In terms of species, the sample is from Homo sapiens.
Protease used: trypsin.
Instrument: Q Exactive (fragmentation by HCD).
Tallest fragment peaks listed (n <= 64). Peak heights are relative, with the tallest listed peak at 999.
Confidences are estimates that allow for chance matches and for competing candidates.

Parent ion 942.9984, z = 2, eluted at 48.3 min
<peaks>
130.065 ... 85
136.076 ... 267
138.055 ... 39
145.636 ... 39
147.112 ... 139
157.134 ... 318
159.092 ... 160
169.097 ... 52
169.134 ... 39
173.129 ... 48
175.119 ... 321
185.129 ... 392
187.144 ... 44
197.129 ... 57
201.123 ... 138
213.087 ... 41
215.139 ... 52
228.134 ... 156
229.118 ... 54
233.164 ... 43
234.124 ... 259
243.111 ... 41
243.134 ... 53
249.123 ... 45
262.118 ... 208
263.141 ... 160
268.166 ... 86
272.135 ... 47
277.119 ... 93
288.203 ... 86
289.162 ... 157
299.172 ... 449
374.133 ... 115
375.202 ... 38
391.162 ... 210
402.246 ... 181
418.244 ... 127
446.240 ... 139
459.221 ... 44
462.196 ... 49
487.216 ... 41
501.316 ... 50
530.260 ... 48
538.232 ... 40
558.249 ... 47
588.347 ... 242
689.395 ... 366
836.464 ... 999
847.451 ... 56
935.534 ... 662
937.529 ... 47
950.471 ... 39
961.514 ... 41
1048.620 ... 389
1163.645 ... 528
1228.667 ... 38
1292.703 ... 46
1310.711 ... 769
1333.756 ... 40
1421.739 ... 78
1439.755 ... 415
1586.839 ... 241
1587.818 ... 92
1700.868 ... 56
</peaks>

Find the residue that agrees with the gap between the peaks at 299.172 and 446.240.
gap=147.068; residue=phenylalanine (F); residue mass=147.068

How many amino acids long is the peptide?
A total of 16 residues.

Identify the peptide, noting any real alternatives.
{"ALNFEFDLVFTSVLNR": 0.99}

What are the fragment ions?
157.134 (a2) | 175.119 (y1) | 185.129 (b2) | 201.123 (internal-DL-CO) | 228.134 (internal-LN) | 229.118 (internal-DL) | 234.124 (internal-NF-CO) | 249.123 (internal-FT) | 262.118 (internal-NF) | 272.135 (y2-NH3) | 277.119 (internal-FE) | 289.162 (y2) | 299.172 (b3) | 375.202 (internal-LNF) | 391.162 (internal-NFE) | 402.246 (y3) | 418.244 (a4) | 446.240 (b4) | 501.316 (y4) | 538.232 (internal-NFEF) | 588.347 (y5) | 689.395 (y6) | 836.464 (y7) | 935.534 (y8) | 950.471 (b8) | 1048.620 (y9) | 1163.645 (y10) | 1292.703 (y11-H2O) | 1310.711 (y11) | 1421.739 (y12-H2O) | 1439.755 (y12) | 1700.868 (y14)

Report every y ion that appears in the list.
y1, y2, y3, y4, y5, y6, y7, y8, y9, y10, y11, y12 and y14.

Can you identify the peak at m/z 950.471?
The signal at m/z 950.471 is annotated b8: the first 8 residues (ALNFEFDL), charge 1+.